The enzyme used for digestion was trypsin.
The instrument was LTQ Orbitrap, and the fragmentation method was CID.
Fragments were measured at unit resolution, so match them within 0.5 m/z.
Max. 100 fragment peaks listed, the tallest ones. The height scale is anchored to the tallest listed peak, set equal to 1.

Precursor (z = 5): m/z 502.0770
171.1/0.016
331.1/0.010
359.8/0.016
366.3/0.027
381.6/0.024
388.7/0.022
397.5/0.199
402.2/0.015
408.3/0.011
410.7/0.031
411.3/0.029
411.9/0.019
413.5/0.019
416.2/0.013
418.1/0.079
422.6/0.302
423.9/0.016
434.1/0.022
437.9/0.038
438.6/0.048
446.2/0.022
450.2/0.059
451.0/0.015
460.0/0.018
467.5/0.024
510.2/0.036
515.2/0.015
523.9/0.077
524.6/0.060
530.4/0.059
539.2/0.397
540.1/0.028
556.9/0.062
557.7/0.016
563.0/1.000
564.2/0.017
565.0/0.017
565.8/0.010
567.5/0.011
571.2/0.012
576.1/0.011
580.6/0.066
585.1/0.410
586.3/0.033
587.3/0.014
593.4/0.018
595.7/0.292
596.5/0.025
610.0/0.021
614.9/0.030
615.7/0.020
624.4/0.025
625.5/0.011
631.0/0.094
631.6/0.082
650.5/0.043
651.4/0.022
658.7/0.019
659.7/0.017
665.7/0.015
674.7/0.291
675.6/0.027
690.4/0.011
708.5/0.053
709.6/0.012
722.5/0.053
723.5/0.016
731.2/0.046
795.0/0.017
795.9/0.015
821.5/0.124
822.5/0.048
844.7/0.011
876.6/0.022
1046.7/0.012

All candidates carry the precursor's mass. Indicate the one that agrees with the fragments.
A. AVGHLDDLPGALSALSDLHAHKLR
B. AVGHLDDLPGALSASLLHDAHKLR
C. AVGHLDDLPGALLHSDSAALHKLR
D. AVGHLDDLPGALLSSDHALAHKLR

The peptide is AVGHLDDLPGALSALSDLHAHKLR (A). Matching the b and y ions to the spectrum gives 25 for A, 23 for B, 18 for C and 19 for D.

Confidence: 99%
Labelled peaks: [(624.4, "y5"), (437.9, "y7^2+"), (539.2, "y9^2+"), (595.7, "y10^2+"), (631.0, "y11^2+"), (674.7, "y12^2+"), (563.0, "y16^3+"), (821.5, "b8"), (411.3, "b8^2+"), (523.9, "b11^2+"), (625.5, "y5 13C"), (822.5, "b8 13C")]